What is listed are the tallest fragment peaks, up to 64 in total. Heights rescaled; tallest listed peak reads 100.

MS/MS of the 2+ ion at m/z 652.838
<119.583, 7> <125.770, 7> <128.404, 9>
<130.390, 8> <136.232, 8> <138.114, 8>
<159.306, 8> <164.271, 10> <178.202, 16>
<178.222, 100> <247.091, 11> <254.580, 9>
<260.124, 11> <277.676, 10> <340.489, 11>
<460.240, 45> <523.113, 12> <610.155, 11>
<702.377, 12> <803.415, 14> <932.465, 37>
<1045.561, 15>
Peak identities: y4 (460.240), y5 (702.377), y6 (803.415), y7 (932.465), y8 (1045.561), b3 (260.124)
Assignment: SATLETK[GG]PESK
Reliability: very high
Not ruled out: none in contention
Molecular formula: C54H93N15O22 | Theoretical neutral mass: 1303.6620 Da | Protein match: Interferon gamma receptor 1 (IFNGR1, P15260) | Protein positions: 293-303 | Organism: Homo sapiens | Measured neutral mass: 1303.661 Da | Order not shown by the fragments: S1-T3, P8-K11

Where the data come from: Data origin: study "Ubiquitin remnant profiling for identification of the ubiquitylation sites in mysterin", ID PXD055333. The biological material was derived from Homo sapiens. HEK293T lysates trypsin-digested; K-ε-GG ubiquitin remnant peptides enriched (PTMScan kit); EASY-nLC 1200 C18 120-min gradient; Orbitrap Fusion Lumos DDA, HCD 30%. Recorded for this sample: strain: HEK293T; material: cells; genotype: mysterin ATPase mutant (K2426A/K2775A) overexpression; extract: K-ε-GG ubiquitin remnant peptide enrichment. Cleaved with trypsin. The instrument in this experiment was Orbitrap Fusion Lumos; ions were fragmented by HCD.